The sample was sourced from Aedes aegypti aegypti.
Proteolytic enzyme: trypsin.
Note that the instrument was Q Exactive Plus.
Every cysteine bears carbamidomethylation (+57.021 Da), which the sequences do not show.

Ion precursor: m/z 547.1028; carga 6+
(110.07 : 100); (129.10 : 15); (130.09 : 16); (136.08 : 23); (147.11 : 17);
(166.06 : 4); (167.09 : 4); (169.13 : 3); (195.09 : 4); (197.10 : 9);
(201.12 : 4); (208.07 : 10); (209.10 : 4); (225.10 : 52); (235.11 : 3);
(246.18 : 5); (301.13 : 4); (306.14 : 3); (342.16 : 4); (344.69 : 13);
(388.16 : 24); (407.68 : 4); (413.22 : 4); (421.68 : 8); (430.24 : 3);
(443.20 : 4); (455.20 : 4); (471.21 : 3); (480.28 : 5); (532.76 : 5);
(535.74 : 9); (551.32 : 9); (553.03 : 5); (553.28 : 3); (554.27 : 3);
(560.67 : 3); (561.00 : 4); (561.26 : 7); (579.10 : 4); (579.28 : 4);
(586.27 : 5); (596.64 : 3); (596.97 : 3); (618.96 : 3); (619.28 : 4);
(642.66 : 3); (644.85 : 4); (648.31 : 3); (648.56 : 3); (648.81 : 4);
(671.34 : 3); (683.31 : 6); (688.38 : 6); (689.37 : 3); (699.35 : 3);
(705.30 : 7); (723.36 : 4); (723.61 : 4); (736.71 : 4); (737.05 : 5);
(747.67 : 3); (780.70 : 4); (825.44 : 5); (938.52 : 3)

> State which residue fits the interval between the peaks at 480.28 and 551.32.
gap=71.04; residue=alanine (A); residue mass=71.04

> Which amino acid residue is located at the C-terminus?
It is lysine (K).

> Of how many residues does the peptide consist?
It has 29 residues.

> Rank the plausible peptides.
#1 SHYPGYHVEPVSHGYHAAHNVIHHAYAVK (secure)

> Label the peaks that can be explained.
110.07 Imm-H, 129.10 y1-18, 130.09 y1-17, 136.08 Imm-Y, 147.11 y1, 167.09 int HG-28, 195.09 int HG, 197.10 a2, 209.10 int HA, 225.10 b2, 235.11 int AY, 246.18 y2, 301.13 int HY, 306.14 int AYA, 344.69 y6^2, 388.16 b3, 413.22 y7^2, 421.68 b7^2, 430.24 y11^3, 443.20 int YHAA, 455.20 int HYPG, 471.21 b8^2, 480.28 y4, 535.74 b9^2, 551.32 y5, 554.27 int PGYHV, 596.64 y16^3, 644.85 y11^2, 671.34 y18^3, 683.31 int PGYHVE, 688.38 y6, 705.30 b6, 736.71 y20^3, 737.05 y20^3 M+1, 747.67 b20^3, 780.70 b21^3, 825.44 y7, 938.52 y8

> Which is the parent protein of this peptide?
Uncharacterized protein (110675201, A0A6I8U7R8), residues 127 to 155.

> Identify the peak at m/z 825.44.
The ion at m/z 825.44 is y7, corresponding to the last 7 residues (HHAYAVK), charge 1+.

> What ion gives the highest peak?
Peak at m/z 110.07, assigned Imm-H: the immonium ion of histidine.